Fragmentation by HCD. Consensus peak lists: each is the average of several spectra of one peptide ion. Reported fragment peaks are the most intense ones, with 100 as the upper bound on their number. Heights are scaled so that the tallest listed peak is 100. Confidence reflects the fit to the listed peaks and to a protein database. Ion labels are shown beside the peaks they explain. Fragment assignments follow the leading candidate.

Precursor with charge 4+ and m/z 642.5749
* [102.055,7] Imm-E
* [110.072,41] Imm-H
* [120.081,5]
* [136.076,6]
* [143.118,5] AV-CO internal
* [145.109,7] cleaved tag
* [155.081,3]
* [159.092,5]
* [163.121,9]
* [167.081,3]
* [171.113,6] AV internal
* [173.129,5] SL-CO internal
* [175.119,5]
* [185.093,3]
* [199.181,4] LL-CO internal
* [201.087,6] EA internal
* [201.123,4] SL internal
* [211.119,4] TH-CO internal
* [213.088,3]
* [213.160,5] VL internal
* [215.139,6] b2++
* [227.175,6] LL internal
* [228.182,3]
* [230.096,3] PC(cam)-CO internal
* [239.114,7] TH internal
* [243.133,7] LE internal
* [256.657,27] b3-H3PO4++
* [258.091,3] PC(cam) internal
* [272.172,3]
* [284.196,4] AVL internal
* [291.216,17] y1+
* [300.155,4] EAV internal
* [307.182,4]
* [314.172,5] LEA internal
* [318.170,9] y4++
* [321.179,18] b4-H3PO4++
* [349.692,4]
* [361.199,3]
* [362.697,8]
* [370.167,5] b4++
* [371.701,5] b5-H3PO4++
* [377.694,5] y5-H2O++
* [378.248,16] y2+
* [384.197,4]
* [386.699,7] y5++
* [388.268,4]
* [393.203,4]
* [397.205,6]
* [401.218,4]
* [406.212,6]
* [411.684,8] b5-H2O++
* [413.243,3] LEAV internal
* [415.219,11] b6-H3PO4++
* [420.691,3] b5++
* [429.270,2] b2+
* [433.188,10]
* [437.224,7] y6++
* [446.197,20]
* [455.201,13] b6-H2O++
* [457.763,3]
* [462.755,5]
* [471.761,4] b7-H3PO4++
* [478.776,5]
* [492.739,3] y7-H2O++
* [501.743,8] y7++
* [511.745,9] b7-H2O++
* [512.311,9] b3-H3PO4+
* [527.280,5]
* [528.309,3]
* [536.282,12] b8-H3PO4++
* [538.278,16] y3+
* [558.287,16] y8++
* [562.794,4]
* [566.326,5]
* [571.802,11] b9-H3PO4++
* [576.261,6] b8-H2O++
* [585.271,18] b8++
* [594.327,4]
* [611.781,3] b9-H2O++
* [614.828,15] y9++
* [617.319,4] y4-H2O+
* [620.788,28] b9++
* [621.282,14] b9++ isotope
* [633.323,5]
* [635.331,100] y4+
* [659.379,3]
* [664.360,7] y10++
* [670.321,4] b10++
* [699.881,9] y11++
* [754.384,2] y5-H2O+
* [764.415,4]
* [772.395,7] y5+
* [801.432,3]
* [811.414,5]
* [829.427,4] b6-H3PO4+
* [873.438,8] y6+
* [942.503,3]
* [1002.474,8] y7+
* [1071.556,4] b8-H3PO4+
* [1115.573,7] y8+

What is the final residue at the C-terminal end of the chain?
Residue: lysine (K).

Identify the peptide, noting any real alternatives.
(itraq4)-RQT(ph)ETSLEAVLLETHPC(cam)SK(itraq4)
How sure: confident